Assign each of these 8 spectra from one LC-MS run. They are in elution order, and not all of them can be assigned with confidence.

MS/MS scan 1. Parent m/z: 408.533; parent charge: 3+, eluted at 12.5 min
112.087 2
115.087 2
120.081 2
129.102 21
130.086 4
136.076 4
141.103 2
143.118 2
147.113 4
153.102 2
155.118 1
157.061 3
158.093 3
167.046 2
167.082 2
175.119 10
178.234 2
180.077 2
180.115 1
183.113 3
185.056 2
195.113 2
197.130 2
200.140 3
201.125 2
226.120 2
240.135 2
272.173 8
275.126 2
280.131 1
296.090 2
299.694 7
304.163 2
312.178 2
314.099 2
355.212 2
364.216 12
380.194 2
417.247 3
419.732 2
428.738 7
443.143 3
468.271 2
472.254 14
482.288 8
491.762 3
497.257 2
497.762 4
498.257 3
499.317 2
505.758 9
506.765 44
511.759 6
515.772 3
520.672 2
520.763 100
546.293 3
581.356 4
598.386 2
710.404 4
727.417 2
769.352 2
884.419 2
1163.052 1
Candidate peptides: {"LS(+79.97)SEEVARPR": "95%"}
PTMs: phosphorylation on S2; Molecular formula: C47H83N16O20P; Share of listed intensity explained: 36%; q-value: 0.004; Source protein: SH3-containing GRB2-like protein 3-interacting protein 1 (Sgip1, Q8VD37); Measured neutral mass: 1222.577 Da
What each peak is:
112.087 2 immonium R-NH3
115.087 2 ?
120.081 2 ?
129.102 21 ?
130.086 4 ?
136.076 4 ?
141.103 2 ?
143.118 2 ?
147.113 4 ?
153.102 2 ?
155.118 1 ?
157.061 3 ?
158.093 3 y1-NH3+
167.046 2 ?
167.082 2 ?
175.119 10 y1+
178.234 2 ?
180.077 2 ?
180.115 1 ?
183.113 3 b2-H3PO4+
185.056 2 ?
195.113 2 ?
197.130 2 ?
200.140 3 ?
201.125 2 ?
226.120 2 ?
240.135 2 ?
272.173 8 y2+
275.126 2 ?
280.131 1 ?
296.090 2 ?
299.694 7 y5++
304.163 2 ?
312.178 2 ?
314.099 2 ?
355.212 2 y6-H2O++
364.216 12 y6++
380.194 2 ?
417.247 3 ?
419.732 2 y7-H2O++
428.738 7 y7++
443.143 3 ?
468.271 2 ?
472.254 14 y8++
482.288 8 y4-NH3+
491.762 3 ?
497.257 2 ?
497.762 4 ?
498.257 3 ?
499.317 2 y4+
505.758 9 ?
506.765 44 y9-H3PO4++
511.759 6 ?
515.772 3 ?
520.672 2 ?
520.763 100 ?
546.293 3 ?
581.356 4 y5-NH3+
598.386 2 y5+
710.404 4 y6-NH3+
727.417 2 ?
769.352 2 ?
884.419 2 ?
1163.052 1 ?

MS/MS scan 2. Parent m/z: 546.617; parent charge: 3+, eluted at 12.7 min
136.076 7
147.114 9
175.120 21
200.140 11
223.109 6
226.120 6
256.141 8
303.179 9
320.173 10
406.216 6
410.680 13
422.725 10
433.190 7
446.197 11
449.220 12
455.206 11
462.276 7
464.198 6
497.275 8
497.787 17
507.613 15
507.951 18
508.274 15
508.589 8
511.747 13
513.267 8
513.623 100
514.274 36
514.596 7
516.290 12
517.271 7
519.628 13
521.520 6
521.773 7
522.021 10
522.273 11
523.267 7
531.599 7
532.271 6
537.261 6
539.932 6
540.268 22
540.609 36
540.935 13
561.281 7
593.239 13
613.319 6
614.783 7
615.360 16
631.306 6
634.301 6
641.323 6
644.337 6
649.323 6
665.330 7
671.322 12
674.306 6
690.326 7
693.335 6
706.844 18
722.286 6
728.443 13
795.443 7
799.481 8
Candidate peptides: {"RRES(+79.97)QTALVVNQR with an M+1 precursor": "75%", "something unlisted": "25%"}
Measured neutral mass: 1636.829 Da (M+1 peak)
What each peak is:
136.076 7 ?
147.114 9 ?
175.120 21 y1+
200.140 11 ?
223.109 6 ?
226.120 6 ?
256.141 8 b4-H3PO4++
303.179 9 y2+
320.173 10 b5-H3PO4++
406.216 6 b7-H3PO4++
410.680 13 b6-H2O++
422.725 10 ?
433.190 7 ?
446.197 11 b7-H2O++
449.220 12 ?
455.206 11 b7++
462.276 7 ?
464.198 6 ?
497.275 8 ?
497.787 17 ?
507.613 15 ?
507.951 18 ?
508.274 15 ?
508.589 8 ?
511.747 13 b8++
513.267 8 ?
513.623 100 p-H3PO4+++
514.274 36 ?
514.596 7 ?
516.290 12 y4+
517.271 7 ?
519.628 13 ?
521.520 6 ?
521.773 7 ?
522.021 10 ?
522.273 11 ?
523.267 7 ?
531.599 7 ?
532.271 6 ?
537.261 6 ?
539.932 6 ?
540.268 22 ?
540.609 36 p-NH3+++
540.935 13 ?
561.281 7 b9++
593.239 13 ?
613.319 6 ?
614.783 7 ?
615.360 16 y5+
631.306 6 ?
634.301 6 ?
641.323 6 ?
644.337 6 ?
649.323 6 ?
665.330 7 ?
671.322 12 ?
674.306 6 ?
690.326 7 ?
693.335 6 ?
706.844 18 ?
722.286 6 ?
728.443 13 y6+
795.443 7 ?
799.481 8 y7+

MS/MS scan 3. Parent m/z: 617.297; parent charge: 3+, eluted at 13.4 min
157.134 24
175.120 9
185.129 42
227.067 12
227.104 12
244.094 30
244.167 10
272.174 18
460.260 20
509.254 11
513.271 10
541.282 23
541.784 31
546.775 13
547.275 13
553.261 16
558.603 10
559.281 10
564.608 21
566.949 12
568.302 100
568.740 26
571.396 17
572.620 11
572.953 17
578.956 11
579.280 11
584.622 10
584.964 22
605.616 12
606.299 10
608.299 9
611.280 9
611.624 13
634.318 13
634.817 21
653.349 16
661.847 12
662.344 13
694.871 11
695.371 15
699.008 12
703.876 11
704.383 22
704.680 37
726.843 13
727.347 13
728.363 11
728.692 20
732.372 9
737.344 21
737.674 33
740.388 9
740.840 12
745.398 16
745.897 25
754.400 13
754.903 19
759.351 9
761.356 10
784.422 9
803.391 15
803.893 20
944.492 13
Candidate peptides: {"DQTTSTT(+79.97)HINHISSVK with an M+1 precursor": "35%", "DQTTS(+79.97)TTHINHISSVK with an M+1 precursor": "10%", "DQTTSTTHINHIS(+79.97)SVK with an M+1 precursor": "10%", "DQTTSTTHINHISS(+79.97)VK with an M+1 precursor": "5%", "something unlisted": "40%"}
The peaks do not settle the modification site.
Measured neutral mass: 1848.869 Da (M+1 peak)
What each peak is (best match):
157.134 24 ?
175.120 9 ?
185.129 42 ?
227.067 12 b2-NH3+
227.104 12 ?
244.094 30 b2+
244.167 10 ?
272.174 18 ?
460.260 20 ?
509.254 11 ?
513.271 10 ?
541.282 23 ?
541.784 31 ?
546.775 13 ?
547.275 13 ?
553.261 16 ?
558.603 10 ?
559.281 10 ?
564.608 21 ?
566.949 12 ?
568.302 100 ?
568.740 26 ?
571.396 17 ?
572.620 11 ?
572.953 17 ?
578.956 11 ?
579.280 11 ?
584.622 10 ?
584.964 22 ?
605.616 12 ?
606.299 10 ?
608.299 9 y10++
611.280 9 p-NH3+++
611.624 13 ?
634.318 13 ?
634.817 21 ?
653.349 16 y12-H3PO4++
661.847 12 ?
662.344 13 ?
694.871 11 ?
695.371 15 ?
699.008 12 ?
703.876 11 y13-H3PO4++
704.383 22 y13-H3PO4++ 13C
704.680 37 ?
726.843 13 ?
727.347 13 ?
728.363 11 ?
728.692 20 ?
732.372 9 ?
737.344 21 ?
737.674 33 ?
740.388 9 ?
740.840 12 ?
745.398 16 ?
745.897 25 ?
754.400 13 y14-H3PO4++
754.903 19 y14-H3PO4++ 13C
759.351 9 ?
761.356 10 ?
784.422 9 y7+
803.391 15 y14++
803.893 20 y14++ 13C
944.492 13 ?

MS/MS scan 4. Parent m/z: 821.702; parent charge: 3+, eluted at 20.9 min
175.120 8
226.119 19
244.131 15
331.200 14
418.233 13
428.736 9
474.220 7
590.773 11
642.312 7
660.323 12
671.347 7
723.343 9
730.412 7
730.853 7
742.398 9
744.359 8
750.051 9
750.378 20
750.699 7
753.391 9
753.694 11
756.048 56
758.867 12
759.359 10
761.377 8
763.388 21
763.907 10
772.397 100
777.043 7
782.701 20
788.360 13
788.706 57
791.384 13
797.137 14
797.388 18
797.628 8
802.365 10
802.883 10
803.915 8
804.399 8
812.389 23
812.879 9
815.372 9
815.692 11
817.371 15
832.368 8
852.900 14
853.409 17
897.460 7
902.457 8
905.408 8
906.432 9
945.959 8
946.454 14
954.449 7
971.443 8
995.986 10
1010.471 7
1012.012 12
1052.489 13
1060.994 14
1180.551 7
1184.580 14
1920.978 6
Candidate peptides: {"DKTESVTSGPLS(+79.97)PEGS(+79.97)PSKSPSK with an M+1 precursor": "90%", "DKTESVTS(+79.97)GPLSPEGS(+79.97)PSKSPSK with an M+1 precursor": "5%"}
The peaks do not settle the modification site.
PTMs: phosphorylation on S12 and phosphorylation on S16; Molecular formula: C96H162N26O45P2; Share of listed intensity explained: 37%; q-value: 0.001; Source protein: Beta-adducin (Add2, Q9QYB8); Measured neutral mass: 2462.084 Da (M+1 peak)
What each peak is (best match):
175.120 8 ?
226.119 19 b2-H2O+
244.131 15 b2+
331.200 14 y3+
418.233 13 y4+
428.736 9 y9-H3PO4++
474.220 7 b4+
590.773 11 y11++
642.312 7 b6-H2O+
660.323 12 b6+
671.347 7 ?
723.343 9 ?
730.412 7 y7+
730.853 7 ?
742.398 9 ?
744.359 8 b7-NH3+
750.051 9 ?
750.378 20 ?
750.699 7 ?
753.391 9 ?
753.694 11 ?
756.048 56 ?
758.867 12 y15-H3PO4++
759.359 10 ?
761.377 8 b7+
763.388 21 ?
763.907 10 ?
772.397 100 ?
777.043 7 ?
782.701 20 ?
788.360 13 ?
788.706 57 p-H3PO4+++
791.384 13 ?
797.137 14 ?
797.388 18 ?
797.628 8 ?
802.365 10 y16-H3PO4++
802.883 10 ?
803.915 8 ?
804.399 8 ?
812.389 23 ?
812.879 9 ?
815.372 9 p-H2O+++
815.692 11 p-NH3+++
817.371 15 ?
832.368 8 ?
852.900 14 y17-H3PO4++
853.409 17 ?
897.460 7 ?
902.457 8 ?
905.408 8 b9+
906.432 9 ?
945.959 8 y19-H3PO4++
946.454 14 y19-H3PO4++ 13C
954.449 7 y9+
971.443 8 ?
995.986 10 ?
1010.471 7 y20-H3PO4++
1012.012 12 ?
1052.489 13 ?
1060.994 14 y21-H3PO4++
1180.551 7 y11+
1184.580 14 b12-H3PO4+
1920.978 6 ?

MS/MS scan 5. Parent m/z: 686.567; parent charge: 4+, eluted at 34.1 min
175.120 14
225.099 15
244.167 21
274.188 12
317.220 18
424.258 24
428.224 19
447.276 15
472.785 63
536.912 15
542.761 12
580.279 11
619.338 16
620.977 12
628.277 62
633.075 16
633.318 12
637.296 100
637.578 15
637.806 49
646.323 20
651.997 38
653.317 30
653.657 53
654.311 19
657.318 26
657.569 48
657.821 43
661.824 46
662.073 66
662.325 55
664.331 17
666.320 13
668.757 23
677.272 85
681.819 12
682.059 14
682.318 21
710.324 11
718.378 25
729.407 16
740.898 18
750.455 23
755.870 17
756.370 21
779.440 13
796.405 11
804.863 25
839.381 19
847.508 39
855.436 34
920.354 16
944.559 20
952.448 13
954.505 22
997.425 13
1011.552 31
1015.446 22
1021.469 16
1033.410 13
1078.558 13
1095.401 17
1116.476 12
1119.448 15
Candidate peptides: {"KS(+79.97)SSSVHLM(+15.99)EPQT(+79.97)TVVHNATDGIK with an M+1 precursor": "15%", "KSSSS(+79.97)VHLM(+15.99)EPQT(+79.97)TVVHNATDGIK with an M+1 precursor": "15%", "KS(+79.97)SSSVHLM(+15.99)EPQTT(+79.97)VVHNATDGIK with an M+1 precursor": "10%", "KSSSS(+79.97)VHLM(+15.99)EPQTT(+79.97)VVHNATDGIK with an M+1 precursor": "10%", "something unlisted": "50%"}
The peaks do not settle the modification site.
Measured neutral mass: 2742.239 Da (M+1 peak)
What each peak is (best match):
175.120 14 ?
225.099 15 ?
244.167 21 ?
274.188 12 ?
317.220 18 y3+
424.258 24 ?
428.224 19 y8++
447.276 15 ?
472.785 63 ?
536.912 15 ?
542.761 12 b10-H3PO4++
580.279 11 ?
619.338 16 y12-H3PO4++
620.977 12 ?
628.277 62 ?
633.075 16 ?
633.318 12 ?
637.296 100 ?
637.578 15 ?
637.806 49 ?
646.323 20 ?
651.997 38 ?
653.317 30 ?
653.657 53 ?
654.311 19 ?
657.318 26 ?
657.569 48 ?
657.821 43 ?
661.824 46 p-H3PO4++++
662.073 66 p-H3PO4++++ 13C
662.325 55 p-H3PO4++++ 13C2
664.331 17 ?
666.320 13 ?
668.757 23 ?
677.272 85 ?
681.819 12 ?
682.059 14 p-NH3++++
682.318 21 ?
710.324 11 ?
718.378 25 y7+
729.407 16 ?
740.898 18 ?
750.455 23 ?
755.870 17 ?
756.370 21 ?
779.440 13 ?
796.405 11 y15-H3PO4++
804.863 25 ?
839.381 19 ?
847.508 39 ?
855.436 34 y8+
920.354 16 ?
944.559 20 ?
952.448 13 ?
954.505 22 y9+
997.425 13 ?
1011.552 31 ?
1015.446 22 ?
1021.469 16 ?
1033.410 13 ?
1078.558 13 ?
1095.401 17 ?
1116.476 12 ?
1119.448 15 ?

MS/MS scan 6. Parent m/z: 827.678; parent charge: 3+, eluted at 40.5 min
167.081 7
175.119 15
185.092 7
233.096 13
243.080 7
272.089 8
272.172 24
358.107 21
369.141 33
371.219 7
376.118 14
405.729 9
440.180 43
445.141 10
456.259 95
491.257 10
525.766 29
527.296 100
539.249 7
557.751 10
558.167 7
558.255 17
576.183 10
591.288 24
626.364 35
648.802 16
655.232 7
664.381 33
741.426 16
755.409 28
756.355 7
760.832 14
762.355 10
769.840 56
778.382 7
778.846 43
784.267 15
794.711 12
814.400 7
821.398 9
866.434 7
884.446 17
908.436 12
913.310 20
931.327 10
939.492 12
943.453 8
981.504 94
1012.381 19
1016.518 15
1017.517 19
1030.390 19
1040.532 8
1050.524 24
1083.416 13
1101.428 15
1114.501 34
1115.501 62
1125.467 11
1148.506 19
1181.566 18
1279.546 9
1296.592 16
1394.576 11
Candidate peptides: {"T(+79.97)LKESDSAEGDETES(+79.97)PEQLVR with an M+1 precursor": "50%", "TLKES(+79.97)DSAEGDETES(+79.97)PEQLVR with an M+1 precursor": "20%", "TLKESDS(+79.97)AEGDETES(+79.97)PEQLVR with an M+1 precursor": "15%"}
The peaks do not settle the modification site.
Measured neutral mass: 2480.012 Da (M+1 peak)
What each peak is (best match):
167.081 7 ?
175.119 15 y1+
185.092 7 ?
233.096 13 ?
243.080 7 ?
272.089 8 ?
272.172 24 ?
358.107 21 ?
369.141 33 b6-NH3++
371.219 7 y6++
376.118 14 ?
405.729 9 y7-H3PO4++
440.180 43 ?
445.141 10 ?
456.259 95 ?
491.257 10 ?
525.766 29 ?
527.296 100 ?
539.249 7 ?
557.751 10 ?
558.167 7 ?
558.255 17 b11-H3PO4++
576.183 10 ?
591.288 24 ?
626.364 35 y5-H2O+
648.802 16 ?
655.232 7 ?
664.381 33 ?
741.426 16 y6+
755.409 28 ?
756.355 7 ?
760.832 14 ?
762.355 10 ?
769.840 56 ?
778.382 7 ?
778.846 43 ?
784.267 15 ?
794.711 12 ?
814.400 7 b8-H3PO4+
821.398 9 ?
866.434 7 ?
884.446 17 ?
908.436 12 y7+
913.310 20 ?
931.327 10 ?
939.492 12 y8-H3PO4+
943.453 8 b9-H3PO4+
981.504 94 ?
1012.381 19 ?
1016.518 15 ?
1017.517 19 ?
1030.390 19 ?
1040.532 8 y9-H3PO4+
1050.524 24 ?
1083.416 13 ?
1101.428 15 ?
1114.501 34 ?
1115.501 62 b11-H3PO4+
1125.467 11 ?
1148.506 19 ?
1181.566 18 ?
1279.546 9 ?
1296.592 16 ?
1394.576 11 ?

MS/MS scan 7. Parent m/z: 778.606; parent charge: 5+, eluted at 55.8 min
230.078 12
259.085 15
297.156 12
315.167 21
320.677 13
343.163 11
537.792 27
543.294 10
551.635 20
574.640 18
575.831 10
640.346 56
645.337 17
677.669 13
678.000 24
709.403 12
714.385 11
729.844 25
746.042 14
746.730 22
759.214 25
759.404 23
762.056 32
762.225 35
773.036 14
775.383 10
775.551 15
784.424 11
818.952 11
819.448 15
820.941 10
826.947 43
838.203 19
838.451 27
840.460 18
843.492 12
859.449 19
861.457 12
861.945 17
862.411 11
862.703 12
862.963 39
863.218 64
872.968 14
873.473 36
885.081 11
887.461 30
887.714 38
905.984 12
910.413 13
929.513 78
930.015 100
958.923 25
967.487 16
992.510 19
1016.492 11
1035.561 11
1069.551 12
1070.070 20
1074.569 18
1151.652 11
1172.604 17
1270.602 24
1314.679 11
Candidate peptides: {"GDGLVAPRPGSVAHPPHVIPNS(+79.97)PPSTPVPHSLPPSPSR with an M+1 precursor": "75%", "GDGLVAPRPGSVAHPPHVIPN(+0.98)SPPST(+79.97)PVPHSLPPSPSR": "10%", "something unlisted": "15%"}
Measured neutral mass: 3887.994 Da (M+1 peak)
What each peak is (best match):
230.078 12 b3+
259.085 15 ?
297.156 12 ?
315.167 21 a4+
320.677 13 y6++
343.163 11 b4+
537.792 27 y10++
543.294 10 y5+
551.635 20 y16+++
574.640 18 ?
575.831 10 ?
640.346 56 y6+
645.337 17 ?
677.669 13 y19+++
678.000 24 y19+++ 13C
709.403 12 ?
714.385 11 ?
729.844 25 ?
746.042 14 b22+++
746.730 22 ?
759.214 25 ?
759.404 23 ?
762.056 32 ?
762.225 35 ?
773.036 14 ?
775.383 10 ?
775.551 15 ?
784.424 11 ?
818.952 11 ?
819.448 15 ?
820.941 10 ?
826.947 43 y16++
838.203 19 ?
838.451 27 ?
840.460 18 y8+
843.492 12 ?
859.449 19 ?
861.457 12 y17-H3PO4++
861.945 17 ?
862.411 11 ?
862.703 12 ?
862.963 39 ?
863.218 64 ?
872.968 14 b18++
873.473 36 b18++ 13C
885.081 11 ?
887.461 30 ?
887.714 38 ?
905.984 12 ?
910.413 13 ?
929.513 78 b19++
930.015 100 b19++ 13C
958.923 25 ?
967.487 16 ?
992.510 19 ?
1016.492 11 ?
1035.561 11 ?
1069.551 12 ?
1070.070 20 ?
1074.569 18 y10+
1151.652 11 ?
1172.604 17 ?
1270.602 24 ?
1314.679 11 b14+

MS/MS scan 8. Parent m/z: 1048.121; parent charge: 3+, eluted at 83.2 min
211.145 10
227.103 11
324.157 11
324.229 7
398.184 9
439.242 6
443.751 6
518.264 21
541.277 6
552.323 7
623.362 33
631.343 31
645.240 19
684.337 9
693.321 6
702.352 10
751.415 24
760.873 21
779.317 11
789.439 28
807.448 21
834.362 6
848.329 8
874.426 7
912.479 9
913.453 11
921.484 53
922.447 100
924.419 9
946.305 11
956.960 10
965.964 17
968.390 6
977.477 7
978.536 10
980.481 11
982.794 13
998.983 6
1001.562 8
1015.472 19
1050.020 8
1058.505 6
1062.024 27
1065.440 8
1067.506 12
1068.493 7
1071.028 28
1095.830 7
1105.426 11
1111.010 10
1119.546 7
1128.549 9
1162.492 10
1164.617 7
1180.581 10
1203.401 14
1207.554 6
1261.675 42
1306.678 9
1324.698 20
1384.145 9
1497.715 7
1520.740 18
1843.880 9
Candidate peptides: {"S(+79.97)ERSGS(+79.97)LS(+79.97)PC(+57.02)PPGDTLPWNLPLHEQK": "40%", "S(+79.97)ERS(+79.97)GSLS(+79.97)PC(+57.02)PPGDTLPWNLPLHEQK": "40%", "SERS(+79.97)GS(+79.97)LS(+79.97)PC(+57.02)PPGDTLPWNLPLHEQK": "10%"}
The peaks do not settle the modification site.
Source protein: Microtubule-actin cross-linking factor 1, isoforms 1/2/3/4 (Macf1, Q9QXZ0); Measured neutral mass: 3141.341 Da
What each peak is (best match):
211.145 10 ?
227.103 11 ?
324.157 11 ?
324.229 7 int(LPL)
398.184 9 int(PWN)
439.242 6 ?
443.751 6 ?
518.264 21 ?
541.277 6 y4+
552.323 7 ?
623.362 33 ?
631.343 31 y10++
645.240 19 ?
684.337 9 ?
693.321 6 ?
702.352 10 ?
751.415 24 y6+
760.873 21 ?
779.317 11 b7-H3PO4+
789.439 28 ?
807.448 21 ?
834.362 6 ?
848.329 8 ?
874.426 7 ?
912.479 9 y16-H2O++
913.453 11 ?
921.484 53 y16++
922.447 100 ?
924.419 9 ?
946.305 11 b8-H3PO4+
956.960 10 ?
965.964 17 ?
968.390 6 ?
977.477 7 ?
978.536 10 y8+
980.481 11 ?
982.794 13 ?
998.983 6 ?
1001.562 8 ?
1015.472 19 ?
1050.020 8 y18++
1058.505 6 ?
1062.024 27 ?
1065.440 8 ?
1067.506 12 ?
1068.493 7 ?
1071.028 28 ?
1095.830 7 ?
1105.426 11 ?
1111.010 10 ?
1119.546 7 ?
1128.549 9 ?
1162.492 10 ?
1164.617 7 y9+
1180.581 10 ?
1203.401 14 b10-H3PO4+
1207.554 6 ?
1261.675 42 y10+
1306.678 9 ?
1324.698 20 ?
1384.145 9 ?
1497.715 7 ?
1520.740 18 ?
1843.880 9 ?

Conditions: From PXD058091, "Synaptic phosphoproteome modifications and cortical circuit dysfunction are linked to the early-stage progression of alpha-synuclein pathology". Sample organism: Mus musculus. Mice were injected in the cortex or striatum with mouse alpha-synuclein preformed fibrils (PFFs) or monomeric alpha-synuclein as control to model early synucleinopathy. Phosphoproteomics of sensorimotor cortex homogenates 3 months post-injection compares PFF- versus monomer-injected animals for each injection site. Sample details: strain: C57; material: sensorimotor cortex homogenate; treatment: alpha-synuclein preformed fibrils; time: 3 months post-injection; extract: phosphopeptide enrichment (PolyMAC). The proteins had been digested by trypsin. Mass spectrometer: Orbitrap Fusion Lumos. Fragmentation method: HCD.